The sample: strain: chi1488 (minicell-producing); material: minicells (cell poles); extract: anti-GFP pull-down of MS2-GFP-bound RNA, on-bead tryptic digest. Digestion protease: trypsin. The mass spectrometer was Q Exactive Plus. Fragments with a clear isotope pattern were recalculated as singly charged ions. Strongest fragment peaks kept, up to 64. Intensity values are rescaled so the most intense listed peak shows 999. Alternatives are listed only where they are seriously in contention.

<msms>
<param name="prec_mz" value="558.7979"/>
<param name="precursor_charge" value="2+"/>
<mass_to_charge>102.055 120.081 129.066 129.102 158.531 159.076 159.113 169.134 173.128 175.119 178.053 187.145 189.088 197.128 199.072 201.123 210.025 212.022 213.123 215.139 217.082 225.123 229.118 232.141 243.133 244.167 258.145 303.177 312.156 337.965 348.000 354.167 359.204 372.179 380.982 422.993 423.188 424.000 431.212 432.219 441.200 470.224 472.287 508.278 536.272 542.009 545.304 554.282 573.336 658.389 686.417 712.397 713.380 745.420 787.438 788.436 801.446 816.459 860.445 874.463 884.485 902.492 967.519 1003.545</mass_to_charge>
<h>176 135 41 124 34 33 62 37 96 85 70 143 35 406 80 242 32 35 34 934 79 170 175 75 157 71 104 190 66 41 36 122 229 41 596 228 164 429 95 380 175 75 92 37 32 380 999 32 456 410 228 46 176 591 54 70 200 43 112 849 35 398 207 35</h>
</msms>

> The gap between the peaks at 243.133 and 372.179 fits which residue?
The spacing comes out at 129.046. That corresponds to glutamate (E), residue mass 129.043.

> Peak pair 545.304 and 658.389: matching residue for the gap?
A difference of 113.085 is observed; it matches leucine or isoleucine (L/I), residue mass 113.084.

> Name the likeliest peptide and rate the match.
#1 EIESIIEAGR | near certain, 99%

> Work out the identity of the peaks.
  545.304 y5+
  215.139 a2+
  874.463 y8+
  745.420 y7+
  658.389 y6+
  432.219 y4+
  201.123 SI internal
  303.177 y3+
  102.055 a1+
  441.200 b4-H2O+
  225.123 b2-H2O+
  243.133 b2+
  354.167 b3-H2O+
  173.128 SI-CO internal
  175.119 y1+
  199.072 ES-H2O internal
  217.082 ES internal
  232.141 y2+
  372.179 b3+
  129.066 AG internal
  189.088 ES-CO internal
  554.282 b5-H2O+